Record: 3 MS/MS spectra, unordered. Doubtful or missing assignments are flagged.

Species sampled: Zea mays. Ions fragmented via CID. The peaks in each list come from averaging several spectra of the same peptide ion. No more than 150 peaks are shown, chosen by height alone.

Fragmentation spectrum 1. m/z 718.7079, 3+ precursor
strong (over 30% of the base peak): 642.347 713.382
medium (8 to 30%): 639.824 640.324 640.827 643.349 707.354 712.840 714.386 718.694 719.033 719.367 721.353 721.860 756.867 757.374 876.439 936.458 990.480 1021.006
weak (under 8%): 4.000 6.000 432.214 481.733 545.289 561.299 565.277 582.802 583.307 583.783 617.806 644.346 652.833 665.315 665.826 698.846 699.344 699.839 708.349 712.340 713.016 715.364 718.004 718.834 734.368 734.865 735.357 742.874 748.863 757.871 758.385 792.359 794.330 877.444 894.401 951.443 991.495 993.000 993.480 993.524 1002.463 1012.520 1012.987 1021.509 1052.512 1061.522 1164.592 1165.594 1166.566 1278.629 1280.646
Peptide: LGIGQLHWSTANYAPLQER (90%)
Cleavages seen: 8 of 18 | Order taken from the database: G2-T10, Q17-R19
Fragment matches:
m/z 432.214: y3
m/z 545.289: y4
m/z 565.277: internal-QLHW
m/z 582.802: b11^2
m/z 639.824: b12^2
m/z 640.324: b12^2 M+1
m/z 640.827: b12^2 M+2
m/z 642.347: y5
m/z 643.349: y5 M+1
m/z 644.346: y5 M+2
m/z 712.340: b13-H2O^2
m/z 712.840: b13-NH3^2
m/z 713.016: precursor-NH3^3
m/z 713.382: y6
m/z 714.386: y6 M+1
m/z 718.694: precursor^3
m/z 719.033: precursor^3 M+1
m/z 719.367: precursor^3 M+2
m/z 721.353: b13^2
m/z 721.860: b13^2 M+1
m/z 756.867: b14^2
m/z 757.374: b14^2 M+1
m/z 757.871: b14^2 M+2
m/z 758.385: b14^2 M+3
m/z 876.439: y7
m/z 877.444: y7 M+1
m/z 990.480: y8
m/z 991.495: y8 M+1
m/z 1021.006: y18^2
m/z 1021.509: y18^2 M+1
m/z 1061.522: y9
m/z 1164.592: b11
m/z 1165.594: b11 M+1
m/z 1278.629: b12

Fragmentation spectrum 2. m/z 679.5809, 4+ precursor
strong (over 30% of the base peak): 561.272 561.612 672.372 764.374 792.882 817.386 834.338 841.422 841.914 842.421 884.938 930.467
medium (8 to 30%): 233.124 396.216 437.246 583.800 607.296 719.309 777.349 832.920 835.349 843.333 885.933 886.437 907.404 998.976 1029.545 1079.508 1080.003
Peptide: M[Oxidation]IAQVC[Carbamidomethyl]DLSPGDFVHVIGDAHVYR (90%)
Cleavages seen: 11 of 23 | Order taken from the database: M1-C6, D12-V14, G18-H21, V22-R24
Fragment matches:
m/z 233.124: a2
m/z 396.216: b4-CH4SO
m/z 437.246: y3
m/z 561.272: y15^3
m/z 561.612: y15^3 M+1
m/z 583.800: y10^2
m/z 719.309: b6
m/z 764.374: y13^2
m/z 792.882: y14^2
m/z 817.386: y7
m/z 832.920: y15-NH3^2
m/z 834.338: b7
m/z 835.349: b7 M+1
m/z 841.422: y15^2
m/z 841.914: y15^2 M+1
m/z 842.421: y15^2 M+2
m/z 884.938: y16^2
m/z 930.467: y8
m/z 998.976: y18^2
m/z 1029.545: y9

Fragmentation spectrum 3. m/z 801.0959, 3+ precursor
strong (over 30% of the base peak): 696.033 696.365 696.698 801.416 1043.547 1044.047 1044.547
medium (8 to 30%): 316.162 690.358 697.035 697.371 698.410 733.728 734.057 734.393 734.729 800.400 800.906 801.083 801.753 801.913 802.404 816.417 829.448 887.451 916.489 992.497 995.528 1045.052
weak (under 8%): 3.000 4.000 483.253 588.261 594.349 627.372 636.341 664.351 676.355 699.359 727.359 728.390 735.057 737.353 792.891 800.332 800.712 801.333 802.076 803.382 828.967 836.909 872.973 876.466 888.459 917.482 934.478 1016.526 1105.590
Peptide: MALPGTSSGLHIVHIAAEMAPVAK (60%); something unlisted (40%)
Fragment matches:
m/z 316.162: b3
m/z 696.033: y21^3
m/z 696.365: y21^3 M+1
m/z 696.698: y21^3 M+2
m/z 697.035: y21^3 M+3
m/z 733.728: y22^3
m/z 734.057: y22^3 M+1
m/z 734.393: y22^3 M+2
m/z 734.729: y22^3 M+3
m/z 801.083: precursor^3
m/z 801.416: precursor^3 M+1
m/z 801.753: precursor^3 M+2
m/z 802.076: precursor^3 M+3
m/z 816.417: y8
m/z 887.451: y9
m/z 888.459: y9 M+1
m/z 1043.547: y21^2
m/z 1044.047: y21^2 M+1
m/z 1044.547: y21^2 M+2
m/z 1045.052: y21^2 M+3